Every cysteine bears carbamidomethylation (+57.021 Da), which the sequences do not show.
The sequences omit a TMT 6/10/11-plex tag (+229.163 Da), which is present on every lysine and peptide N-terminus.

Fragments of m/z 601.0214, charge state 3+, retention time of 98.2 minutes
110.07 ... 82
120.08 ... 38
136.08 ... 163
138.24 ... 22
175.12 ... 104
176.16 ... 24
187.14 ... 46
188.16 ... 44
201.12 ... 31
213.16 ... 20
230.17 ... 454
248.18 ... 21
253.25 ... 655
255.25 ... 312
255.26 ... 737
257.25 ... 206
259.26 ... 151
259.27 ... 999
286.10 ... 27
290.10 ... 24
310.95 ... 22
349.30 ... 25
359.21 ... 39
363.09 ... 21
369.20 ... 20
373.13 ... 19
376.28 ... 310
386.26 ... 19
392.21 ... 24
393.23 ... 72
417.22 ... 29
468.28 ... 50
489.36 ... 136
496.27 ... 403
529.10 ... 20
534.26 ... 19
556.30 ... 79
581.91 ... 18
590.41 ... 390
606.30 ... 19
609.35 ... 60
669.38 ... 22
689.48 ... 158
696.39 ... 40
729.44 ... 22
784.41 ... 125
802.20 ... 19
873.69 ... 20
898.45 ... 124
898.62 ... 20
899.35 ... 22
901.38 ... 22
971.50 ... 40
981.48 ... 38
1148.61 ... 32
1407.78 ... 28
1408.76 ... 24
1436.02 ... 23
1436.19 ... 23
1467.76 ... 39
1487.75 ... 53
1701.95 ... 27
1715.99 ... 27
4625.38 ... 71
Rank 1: EHLSSDTLVTIK
Estimated confidence: secure, 99%
Competing matches: none found
PTMs: only the fixed ones
Molecular formula: C74[13C]8H139N17[15N]2O25
Monoisotopic mass: 1800.0399 Da
Precursor mass error: +1.4 ppm
Matched intensity: 33%
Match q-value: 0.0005
Order taken from the database: T7-L8
Ions assigned:
* 110.07 = imm. H
* 230.17 = intact tag
* 290.10 = internal SSD
* 359.21 = b(1)
* 376.28 = y(1)
* 392.21 = b(5)^2
* 468.28 = a(2)
* 489.36 = y(2)
* 496.27 = b(2)
* 590.41 = y(3)
* 609.35 = b(3)
* 689.48 = y(4)
* 696.39 = b(4)
* 898.45 = b(6)
* 981.48 = b(7)-H2O

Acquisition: Sampled organism(s): Mytilus galloprovincialis. Hemolymph pools centrifuged into hemocytes and serum; urea/thiourea/CHAPS lysis, acetone precipitation, TCEP/IAA, trypsin digestion; TMT-10plex labelling (5 control, 5 infected), high-pH reversed-phase fractionation into 8 fractions; nanoLC-MS/MS on LTQ-Orbitrap Elite. The sample: run type: fraction series; material: hemocytes; tmt mix: 5 control and 5 Vibrio splendidus infected pools; fraction: high pH fraction 6. The enzyme used for digestion was trypsin. The experiment used LTQ Orbitrap Elite as its mass spectrometer.